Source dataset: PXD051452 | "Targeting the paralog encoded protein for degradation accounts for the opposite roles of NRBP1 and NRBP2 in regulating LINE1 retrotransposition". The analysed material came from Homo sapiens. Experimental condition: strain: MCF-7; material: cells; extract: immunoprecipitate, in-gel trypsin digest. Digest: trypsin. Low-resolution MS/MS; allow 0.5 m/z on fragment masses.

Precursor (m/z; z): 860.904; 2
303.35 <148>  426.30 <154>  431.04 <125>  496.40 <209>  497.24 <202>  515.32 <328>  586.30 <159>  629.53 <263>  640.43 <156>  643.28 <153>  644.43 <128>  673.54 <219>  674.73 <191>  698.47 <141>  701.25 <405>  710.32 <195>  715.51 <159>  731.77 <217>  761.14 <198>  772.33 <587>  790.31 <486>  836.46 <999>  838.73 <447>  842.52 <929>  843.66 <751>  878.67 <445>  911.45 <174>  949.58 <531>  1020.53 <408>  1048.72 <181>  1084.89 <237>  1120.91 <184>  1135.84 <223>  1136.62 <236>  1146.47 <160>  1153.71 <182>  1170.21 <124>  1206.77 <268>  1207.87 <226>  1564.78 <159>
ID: [Delta:H(2)C(2)]-DDEEADAIYAALDKR
Reliability: fair
Fragment assignments:
303.35: y2
673.54: y6
836.46: y7
949.58: y8
1020.53: y9
1135.84: y10
1206.77: y11
790.31: y14++
515.32: b4
586.30: b5
701.25: b6
772.33: b7
1048.72: b9
1207.87: y11 iso1